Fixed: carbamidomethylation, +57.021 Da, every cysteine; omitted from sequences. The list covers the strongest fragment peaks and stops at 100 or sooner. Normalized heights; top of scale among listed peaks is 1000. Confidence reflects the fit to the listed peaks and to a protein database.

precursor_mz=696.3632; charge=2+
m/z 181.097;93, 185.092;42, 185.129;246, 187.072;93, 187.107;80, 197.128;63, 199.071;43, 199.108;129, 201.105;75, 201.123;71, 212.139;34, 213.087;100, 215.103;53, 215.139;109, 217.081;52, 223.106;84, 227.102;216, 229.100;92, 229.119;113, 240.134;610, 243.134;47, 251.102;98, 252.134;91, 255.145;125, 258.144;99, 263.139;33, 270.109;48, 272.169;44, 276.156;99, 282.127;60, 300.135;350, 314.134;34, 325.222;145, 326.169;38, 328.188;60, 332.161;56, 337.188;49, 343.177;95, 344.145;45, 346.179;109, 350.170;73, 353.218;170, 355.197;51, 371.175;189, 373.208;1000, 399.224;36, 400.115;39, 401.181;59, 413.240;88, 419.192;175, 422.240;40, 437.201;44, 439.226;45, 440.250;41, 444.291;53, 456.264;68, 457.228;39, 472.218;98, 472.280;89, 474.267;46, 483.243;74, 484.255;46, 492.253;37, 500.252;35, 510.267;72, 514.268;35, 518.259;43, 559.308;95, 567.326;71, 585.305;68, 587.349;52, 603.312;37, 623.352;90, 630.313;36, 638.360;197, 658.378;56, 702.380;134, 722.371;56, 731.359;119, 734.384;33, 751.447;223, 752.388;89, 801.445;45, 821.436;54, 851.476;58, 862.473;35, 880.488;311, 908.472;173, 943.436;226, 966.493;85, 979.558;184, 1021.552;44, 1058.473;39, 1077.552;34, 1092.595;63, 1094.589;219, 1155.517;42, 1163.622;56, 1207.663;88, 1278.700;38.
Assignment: MPAAISYVSVPEK (99%)
Modifications: none
Chemical formula: C63H102N14O19S
Precursor error: -3.4 ppm
Cleavages seen: 10 of 12
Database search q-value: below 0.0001
Neutral mass: 1390.712 Da
Peak annotations: 201.11 a2, 229.10 b2, 240.13 internal PAA, 258.14 y2-H2O, 276.16 y2, 282.13 b3-H2O, 300.14 b3, 326.17 internal VPE, 332.16 internal SYV-H2O, 343.18 a4, 350.17 internal SYV, 353.22 internal PAAI, 355.20 y3-H2O, 371.18 b4, 373.21 y3, 437.20 internal SYVS, 440.25 internal PAAIS, 456.26 a5, 472.28 y4, 484.26 b5, 559.31 y5, 603.31 internal PAAISY, 658.38 y6, 821.44 y7, 908.47 y8, 1021.55 y9, 1092.60 y10, 1163.62 y11

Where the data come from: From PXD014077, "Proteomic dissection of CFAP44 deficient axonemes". The sample material stems from Leishmania mexicana MHOM/GT/2001/U1103. Promastigotes extracted with 1% octylglucoside, then 1M NaCl; flagellar skeletons purified by sucrose gradient centrifugation; FASP tryptic digestion; LC-MS/MS on Q Exactive; label-free quantitation (SINQ). Enzyme used for proteolysis: trypsin. Spectra were recorded on Q Exactive using HCD fragmentation.